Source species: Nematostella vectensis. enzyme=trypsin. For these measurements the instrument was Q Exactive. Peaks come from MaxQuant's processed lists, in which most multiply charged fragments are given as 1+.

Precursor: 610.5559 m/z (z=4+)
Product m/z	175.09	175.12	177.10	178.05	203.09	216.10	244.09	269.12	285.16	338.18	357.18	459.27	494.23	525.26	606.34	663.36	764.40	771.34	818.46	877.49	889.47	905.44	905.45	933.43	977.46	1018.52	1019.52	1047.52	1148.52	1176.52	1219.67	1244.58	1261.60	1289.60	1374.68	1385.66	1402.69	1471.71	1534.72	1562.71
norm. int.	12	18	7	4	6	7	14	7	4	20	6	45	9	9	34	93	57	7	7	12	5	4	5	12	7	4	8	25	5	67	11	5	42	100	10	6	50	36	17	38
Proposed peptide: NEIHYNPHGNILC[+57.0215]LTGFGNLR
ID confidence: high
Modified residues: carbamidomethylation on C13
Molecular formula: C107H163N33O31S
Calculated monoisotopic mass: 2438.1913 Da
Intensity explained: 78%
From protein: Eukaryotic translation initiation factor 2A (NEMVEDRAFT_v1g243561, A7S8G4)
Location: 318-338
Protein's organism: Nematostella vectensis
What each peak is:
m/z 175.12: y1
m/z 459.27: y4
m/z 606.34: y5
m/z 663.36: y6
m/z 764.40: y7
m/z 877.49: y8
m/z 244.09: b2
m/z 357.18: b3
m/z 494.23: b4
m/z 771.34: b6
m/z 1176.52: b10
m/z 1289.60: b11
m/z 1402.69: b12
m/z 1562.71: b13
m/z 1019.52: y9-H2O
m/z 1385.66: b12-NH3
m/z 216.10: a2
m/z 1148.52: a10
m/z 1261.60: a11
m/z 1374.68: a12
m/z 1534.72: a13
m/z 285.16: internal-GNI